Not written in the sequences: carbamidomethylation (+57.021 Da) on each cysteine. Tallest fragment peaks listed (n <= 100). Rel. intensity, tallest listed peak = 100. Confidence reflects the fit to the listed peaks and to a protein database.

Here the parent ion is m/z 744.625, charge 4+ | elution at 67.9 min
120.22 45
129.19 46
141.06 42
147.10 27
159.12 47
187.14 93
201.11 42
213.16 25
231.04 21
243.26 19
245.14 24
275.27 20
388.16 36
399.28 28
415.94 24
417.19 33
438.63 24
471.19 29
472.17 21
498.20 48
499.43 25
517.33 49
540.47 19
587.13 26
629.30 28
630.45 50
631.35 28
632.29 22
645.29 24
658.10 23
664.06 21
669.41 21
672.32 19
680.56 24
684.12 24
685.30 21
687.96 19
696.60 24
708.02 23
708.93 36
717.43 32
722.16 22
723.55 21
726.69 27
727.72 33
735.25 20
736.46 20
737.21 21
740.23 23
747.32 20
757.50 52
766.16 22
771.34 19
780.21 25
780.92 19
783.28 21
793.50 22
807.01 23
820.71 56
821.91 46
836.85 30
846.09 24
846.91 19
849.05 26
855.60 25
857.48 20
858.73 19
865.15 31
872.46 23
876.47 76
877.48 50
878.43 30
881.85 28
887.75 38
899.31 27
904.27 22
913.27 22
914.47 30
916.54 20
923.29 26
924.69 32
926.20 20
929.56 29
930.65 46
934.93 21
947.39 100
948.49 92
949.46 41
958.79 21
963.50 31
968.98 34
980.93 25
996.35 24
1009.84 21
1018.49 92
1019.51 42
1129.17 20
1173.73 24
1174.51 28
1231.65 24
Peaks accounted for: {"947.39": "y8", "187.14": "b2", "1018.49": "y9", "876.47": "y7", "820.71": "b22^3+ or y21^3+", "877.48": "y7 isotope", "630.45": "y5", "517.33": "y4", "498.20": "b5-H2O", "159.12": "a2", "930.65": "y24^3+", "1019.51": "y9 isotope", "887.75": "y23^3+", "388.16": "y3", "968.98": "y25^3+", "417.19": "b4", "629.30": "b6", "147.10": "y1", "923.29": "b16^2+", "1173.73": "b21^2+", "680.56": "b12^2+", "1231.65": "b11", "740.23": "p-H2O^4+", "275.27": "y2", "687.96": "y12^2+"}
Candidate peptides: {"ADQ[+0.9840]TVLTEDEKKELENLAAMDLELQK": "fairly confident"}
Calculated monoisotopic mass: 2974.4693 Da; Share of listed intensity explained: 36%; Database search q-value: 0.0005; Source protein: Secretogranin-1 (CHGB, P05060); Taxon: Homo sapiens

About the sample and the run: The sample was taken from Homo sapiens. The sample: material: cerebrospinal fluid; clinical group: non-pregnant. Cleaved with trypsin. Data were collected with HCD fragmentation on Orbitrap Fusion Lumos. Expect fragment mass errors of up to 0.5 m/z.